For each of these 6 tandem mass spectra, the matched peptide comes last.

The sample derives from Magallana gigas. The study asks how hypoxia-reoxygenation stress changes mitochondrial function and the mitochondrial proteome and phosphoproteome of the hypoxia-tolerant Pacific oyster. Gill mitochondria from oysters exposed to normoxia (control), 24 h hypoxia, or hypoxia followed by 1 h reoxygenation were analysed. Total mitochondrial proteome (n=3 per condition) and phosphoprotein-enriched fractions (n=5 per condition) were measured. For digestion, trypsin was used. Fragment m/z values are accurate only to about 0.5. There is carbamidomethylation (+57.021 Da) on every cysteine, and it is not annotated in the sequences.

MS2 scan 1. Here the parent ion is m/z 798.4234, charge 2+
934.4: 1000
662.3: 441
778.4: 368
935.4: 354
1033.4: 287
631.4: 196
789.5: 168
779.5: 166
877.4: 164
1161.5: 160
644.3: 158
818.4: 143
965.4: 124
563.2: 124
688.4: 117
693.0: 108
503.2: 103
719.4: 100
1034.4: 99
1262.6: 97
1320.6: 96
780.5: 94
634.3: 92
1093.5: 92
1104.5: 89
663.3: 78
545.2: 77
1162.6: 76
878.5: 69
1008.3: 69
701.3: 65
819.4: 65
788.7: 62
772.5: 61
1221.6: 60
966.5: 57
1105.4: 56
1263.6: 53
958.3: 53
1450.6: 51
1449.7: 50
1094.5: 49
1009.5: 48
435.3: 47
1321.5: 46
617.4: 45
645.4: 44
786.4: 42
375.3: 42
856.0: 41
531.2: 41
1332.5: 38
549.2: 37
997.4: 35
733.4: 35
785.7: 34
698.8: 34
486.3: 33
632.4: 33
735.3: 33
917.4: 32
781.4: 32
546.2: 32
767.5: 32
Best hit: GYITGAVGVFQQVEK (confident, 99%)
Order not shown by the fragments: G1-Y2
Identified fragments:
* 503.2 = y4
* 778.4 = y6
* 877.4 = y7
* 934.4 = y8
* 1033.4 = y9
* 1104.5 = y10
* 1161.5 = y11
* 1262.6 = y12
* 688.4 = y13++
* 435.3 = b4
* 563.2 = b6
* 662.3 = b7
* 719.4 = b8
* 818.4 = b9
* 965.4 = b10
* 1093.5 = b11
* 1221.6 = b12
* 1320.6 = b13
* 1449.7 = b14
* 917.4 = y8-NH3
* 545.2 = b6-H2O
* 644.3 = b7-H2O
* 701.3 = b8-H2O
* 634.3 = a7
* 789.5 = precursor-H2O++
* 546.2 = b6-H2O M+1
* 645.4 = b7-H2O M+1
* 663.3 = b7 M+1
* 779.5 = y6 M+1
* 819.4 = b9 M+1
* 878.5 = y7 M+1
* 935.4 = y8 M+1
* 966.5 = b10 M+1
* 1034.4 = y9 M+1
* 1094.5 = b11 M+1
* 1105.4 = y10 M+1
* 1162.6 = y11 M+1
* 1263.6 = y12 M+1
* 1321.5 = b13 M+1
* 1450.6 = b14 M+1

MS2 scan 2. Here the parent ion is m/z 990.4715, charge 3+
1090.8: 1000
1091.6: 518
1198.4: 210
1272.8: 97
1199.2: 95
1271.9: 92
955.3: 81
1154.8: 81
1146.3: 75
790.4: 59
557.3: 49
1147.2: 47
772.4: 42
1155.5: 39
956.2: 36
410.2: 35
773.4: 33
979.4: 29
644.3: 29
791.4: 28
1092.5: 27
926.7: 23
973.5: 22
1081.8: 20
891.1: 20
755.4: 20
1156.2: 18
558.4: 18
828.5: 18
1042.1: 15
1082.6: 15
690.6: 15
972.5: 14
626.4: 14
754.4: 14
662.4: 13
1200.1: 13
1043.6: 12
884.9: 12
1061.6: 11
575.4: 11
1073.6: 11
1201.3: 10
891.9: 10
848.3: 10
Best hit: EGLQFSQPSSGPVFESSDASRPQVNYR (probable, 90%)
Order not shown by the fragments: E1-Q4, F5-S6, P8-S10, P12-R27
Identified fragments:
* 926.7 = y16++
* 955.3 = y17++
* 1154.8 = y21++
* 1271.9 = y23++
* 790.4 = b7
* 1081.8 = y20-H2O++
* 410.2 = b4-H2O
* 557.3 = b5-H2O
* 644.3 = b6-H2O
* 772.4 = b7-H2O
* 1090.8 = y20++ or y9
* 1198.4 = y22++ or b12-NH3
* 558.4 = b5-H2O M+1
* 791.4 = b7 M+1

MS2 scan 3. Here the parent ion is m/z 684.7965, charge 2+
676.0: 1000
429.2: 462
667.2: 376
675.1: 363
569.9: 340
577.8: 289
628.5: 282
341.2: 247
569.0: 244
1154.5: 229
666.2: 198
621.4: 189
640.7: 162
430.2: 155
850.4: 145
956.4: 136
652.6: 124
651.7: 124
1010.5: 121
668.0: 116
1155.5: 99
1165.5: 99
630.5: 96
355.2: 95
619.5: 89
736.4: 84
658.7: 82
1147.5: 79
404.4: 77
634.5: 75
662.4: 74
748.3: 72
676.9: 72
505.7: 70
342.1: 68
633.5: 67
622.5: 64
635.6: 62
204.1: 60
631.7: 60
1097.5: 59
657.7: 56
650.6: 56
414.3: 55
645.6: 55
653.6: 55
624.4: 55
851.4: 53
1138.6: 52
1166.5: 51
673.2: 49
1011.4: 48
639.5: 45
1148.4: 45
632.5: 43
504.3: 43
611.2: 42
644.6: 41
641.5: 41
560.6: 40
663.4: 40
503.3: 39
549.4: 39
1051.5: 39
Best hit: LTGSCNDGCTVGK (confident, 99%)
Order not shown by the fragments: G8-C9, T10-V11, G12-K13
Identified fragments:
* 204.1 = y2
* 404.4 = y4
* 621.4 = y6
* 736.4 = y7
* 850.4 = y8
* 1010.5 = y9
* 1097.5 = y10
* 549.4 = y10++
* 1154.5 = y11
* 577.8 = y11++
* 628.5 = y12++
* 748.3 = b7
* 1165.5 = b11
* 569.0 = y11-H2O++
* 619.5 = y12-H2O++
* 341.2 = b4-H2O
* 1147.5 = b11-H2O
* 676.0 = precursor-H2O++
* 622.5 = y6 M+1
* 851.4 = y8 M+1
* 1011.4 = y9 M+1
* 1155.5 = y11 M+1
* 1166.5 = b11 M+1

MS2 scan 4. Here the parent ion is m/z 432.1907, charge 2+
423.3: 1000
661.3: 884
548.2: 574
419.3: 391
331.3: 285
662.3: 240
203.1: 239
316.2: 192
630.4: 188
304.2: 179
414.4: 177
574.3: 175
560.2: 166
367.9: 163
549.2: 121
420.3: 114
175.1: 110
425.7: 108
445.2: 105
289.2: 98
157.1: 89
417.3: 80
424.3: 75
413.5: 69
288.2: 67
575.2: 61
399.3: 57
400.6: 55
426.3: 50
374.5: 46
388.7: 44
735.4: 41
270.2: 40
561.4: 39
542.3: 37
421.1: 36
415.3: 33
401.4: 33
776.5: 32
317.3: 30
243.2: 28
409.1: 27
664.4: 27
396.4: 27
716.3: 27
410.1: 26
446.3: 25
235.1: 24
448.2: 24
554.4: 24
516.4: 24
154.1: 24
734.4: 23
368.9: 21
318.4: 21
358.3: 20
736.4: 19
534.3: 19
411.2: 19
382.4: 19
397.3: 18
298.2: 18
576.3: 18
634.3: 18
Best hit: SDLEDER (confident, 99%)
Order not shown by the fragments: E6-R7
Identified fragments:
* 304.2 = y2
* 419.3 = y3
* 548.2 = y4
* 661.3 = y5
* 331.3 = y5++
* 776.5 = y6
* 388.7 = y6++
* 203.1 = b2
* 316.2 = b3
* 445.2 = b4
* 560.2 = b5
* 157.1 = y1-H2O
* 542.3 = b5-H2O
* 288.2 = a3
* 175.1 = y1 or a2
* 423.3 = precursor-H2O++
* 420.3 = y3 M+1
* 446.3 = b4 M+1
* 549.2 = y4 M+1
* 561.4 = b5 M+1
* 662.3 = y5 M+1

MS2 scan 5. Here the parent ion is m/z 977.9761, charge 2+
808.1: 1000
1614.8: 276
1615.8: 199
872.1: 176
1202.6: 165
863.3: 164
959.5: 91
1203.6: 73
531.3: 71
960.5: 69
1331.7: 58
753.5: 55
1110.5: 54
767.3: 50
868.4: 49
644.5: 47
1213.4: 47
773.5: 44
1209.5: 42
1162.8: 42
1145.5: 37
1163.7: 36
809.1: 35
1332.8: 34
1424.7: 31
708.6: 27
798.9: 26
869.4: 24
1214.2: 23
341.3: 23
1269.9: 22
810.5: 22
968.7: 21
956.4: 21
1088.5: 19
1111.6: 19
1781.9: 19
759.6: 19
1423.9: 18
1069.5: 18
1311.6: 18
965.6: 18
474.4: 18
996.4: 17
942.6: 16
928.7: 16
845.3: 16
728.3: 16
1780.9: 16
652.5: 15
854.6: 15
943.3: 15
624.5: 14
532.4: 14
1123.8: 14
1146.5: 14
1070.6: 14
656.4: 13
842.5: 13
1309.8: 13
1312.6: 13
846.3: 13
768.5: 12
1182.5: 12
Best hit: VLQPWEGGEGEELGGLER (confident, 99%)
Order not shown by the fragments: V1-L2, P4-W5, G8-E9, G10-E11, G14-E17
Identified fragments:
* 531.3 = y5
* 644.5 = y6
* 773.5 = y7
* 959.5 = y9
* 1145.5 = y11
* 1202.6 = y12
* 1331.7 = y13
* 1614.8 = y15
* 808.1 = y15++
* 872.1 = y16++
* 341.3 = b3
* 753.5 = b6
* 810.5 = b7
* 1311.6 = b12
* 1424.7 = b13
* 1780.9 = b17
* 798.9 = y15-H2O++
* 863.3 = y16-H2O++
* 532.4 = y5 M+1
* 960.5 = y9 M+1
* 1146.5 = y11 M+1
* 1203.6 = y12 M+1
* 1312.6 = b12 M+1
* 1332.8 = y13 M+1
* 1615.8 = y15 M+1
* 1781.9 = b17 M+1

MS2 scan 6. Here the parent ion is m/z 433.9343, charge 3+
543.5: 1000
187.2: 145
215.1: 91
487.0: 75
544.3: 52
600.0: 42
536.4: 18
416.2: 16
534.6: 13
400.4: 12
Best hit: TLLDKLNELLK (probable, 90%)
Order not shown by the fragments: D4-K11
Identified fragments:
* 487.0 = y8++
* 543.5 = y9++
* 600.0 = y10++
* 215.1 = b2
* 187.2 = a2 or y3++